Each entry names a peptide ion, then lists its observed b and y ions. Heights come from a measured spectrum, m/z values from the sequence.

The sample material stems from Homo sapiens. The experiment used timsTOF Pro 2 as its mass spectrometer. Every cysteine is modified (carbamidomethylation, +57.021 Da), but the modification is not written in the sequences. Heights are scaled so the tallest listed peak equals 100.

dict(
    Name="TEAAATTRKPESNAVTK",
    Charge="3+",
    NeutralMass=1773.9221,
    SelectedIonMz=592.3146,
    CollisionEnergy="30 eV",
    peakList={
    231.098: (26, "b2+"),
    302.135: (53, "b3+"),
    373.172: (12, "b4+"),
    423.222: (49, "y8++"),
    444.209: (23, "b5+"),
    487.269: (36, "y9++"),
    619.341: (35, "y6+"),
    666.367: (49, "y12++"),
    701.886: (78, "y13++"),
    737.405: (80, "y14++"),
    764.392: (32, "b15++"),
    772.923: (100, "y15++"),
    802.405: (29, "b8+"),
    814.916: (34, "b16++"),
    837.444: (35, "y16++"),
    845.436: (28, "y8+"),
    930.500: (17, "b9+")
}
)

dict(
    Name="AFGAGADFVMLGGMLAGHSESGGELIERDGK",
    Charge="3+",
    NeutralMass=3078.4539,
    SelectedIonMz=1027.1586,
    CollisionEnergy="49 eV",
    peakList={
    276.134: (42, "b3+"),
    475.230: (23, "b6+"),
    475.262: (7, "y4+"),
    590.257: (18, "b7+"),
    688.836: (100, "y13++"),
    737.325: (75, "b8+"),
    757.366: (54, "y14++"),
    830.473: (26, "y7+"),
    836.394: (76, "b9+"),
    1000.479: (43, "y20++"),
    1057.021: (60, "y21++"),
    1073.559: (27, "y10+"),
    1080.518: (58, "b11+"),
    1122.541: (50, "y22++"),
    1172.075: (64, "y23++"),
    1245.609: (45, "y24++"),
    1303.123: (63, "y25++"),
    1338.641: (46, "y26++"),
    1367.152: (44, "y27++"),
    1376.665: (54, "y13+"),
    1431.182: (26, "y29++"),
    1513.724: (40, "y14+")
}
)

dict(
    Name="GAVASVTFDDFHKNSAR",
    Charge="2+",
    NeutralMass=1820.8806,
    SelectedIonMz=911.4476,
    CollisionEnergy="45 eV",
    peakList={
    228.134: (40, "b3+"),
    246.156: (56, "y2+"),
    299.171: (51, "b4+"),
    333.188: (65, "y3+"),
    386.203: (76, "b5+"),
    447.231: (61, "y4+"),
    485.272: (46, "b6+"),
    575.326: (67, "y5+"),
    586.320: (92, "b7+"),
    712.385: (61, "y6+"),
    848.415: (100, "b9+"),
    859.453: (34, "y7+"),
    974.480: (43, "y8+"),
    1089.507: (81, "y9+"),
    1236.576: (89, "y10+"),
    1337.623: (55, "y11+"),
    1436.692: (39, "y12+"),
    1523.724: (58, "y13+")
}
)

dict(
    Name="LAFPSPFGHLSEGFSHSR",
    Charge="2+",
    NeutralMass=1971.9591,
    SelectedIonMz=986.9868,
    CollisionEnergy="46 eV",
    peakList={
    399.210: (54, "y3+"),
    429.250: (52, "b4+"),
    486.242: (31, "y4+"),
    516.282: (38, "b5+"),
    690.332: (51, "y6+"),
    760.403: (36, "b7+"),
    819.374: (63, "y7+"),
    906.406: (100, "y8+"),
    954.483: (67, "b9+"),
    1019.490: (38, "y9+"),
    1067.567: (52, "b10+"),
    1154.599: (69, "b11+"),
    1213.571: (54, "y11+"),
    1283.642: (42, "b12+"),
    1457.692: (93, "y13+"),
    1641.777: (31, "y15+")
}
)

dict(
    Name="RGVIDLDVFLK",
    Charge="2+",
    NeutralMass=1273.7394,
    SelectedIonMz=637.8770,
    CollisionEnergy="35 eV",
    peakList={
    260.197: (58, "y2+"),
    541.309: (48, "b5+"),
    621.361: (56, "y5+"),
    734.445: (58, "y6+"),
    769.420: (100, "b7+"),
    868.489: (55, "b8+"),
    1015.557: (60, "b9+"),
    1118.646: (8, "y10+"),
    1128.641: (50, "b10+")
}
)

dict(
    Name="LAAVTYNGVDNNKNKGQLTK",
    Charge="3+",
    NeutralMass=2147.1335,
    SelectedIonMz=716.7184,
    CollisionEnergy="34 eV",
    peakList={
    256.166: (34, "b3+"),
    355.234: (26, "b4+"),
    546.325: (11, "y5+"),
    572.825: (36, "y10++"),
    619.345: (14, "b6+"),
    708.384: (34, "y13++"),
    765.405: (20, "y14++"),
    788.462: (13, "y7+"),
    846.937: (34, "y15++"),
    889.478: (54, "b9+"),
    897.461: (100, "y16++"),
    946.995: (62, "y17++"),
    982.513: (73, "y18++"),
    1001.521: (42, "b19++"),
    1018.032: (48, "y19++"),
    1144.643: (23, "y10+")
}
)

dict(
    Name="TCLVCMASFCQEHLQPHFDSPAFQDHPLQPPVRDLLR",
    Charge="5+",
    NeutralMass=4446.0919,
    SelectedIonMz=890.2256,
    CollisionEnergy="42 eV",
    peakList={
    262.086: (83, "b2+"),
    375.170: (92, "b3+"),
    474.238: (76, "b4+"),
    483.298: (48, "y8++"),
    652.396: (96, "y11++"),
    720.925: (69, "y12++"),
    765.309: (57, "b6+"),
    778.439: (70, "y13++"),
    836.346: (53, "b7+"),
    1000.047: (75, "y17++"),
    1043.563: (74, "y18++"),
    1174.611: (77, "y20++"),
    1291.667: (100, "y22++")
}
)

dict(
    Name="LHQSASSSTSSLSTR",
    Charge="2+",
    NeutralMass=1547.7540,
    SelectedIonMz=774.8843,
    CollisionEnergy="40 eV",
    peakList={
    251.150: (57, "b2+"),
    379.209: (63, "b3+"),
    466.241: (56, "b4+"),
    537.278: (100, "b5+"),
    838.427: (61, "y8+"),
    925.458: (9, "y9+"),
    1012.491: (37, "y10+"),
    1083.528: (53, "y11+"),
    1170.560: (23, "y12+"),
    1298.618: (51, "y13+")
}
)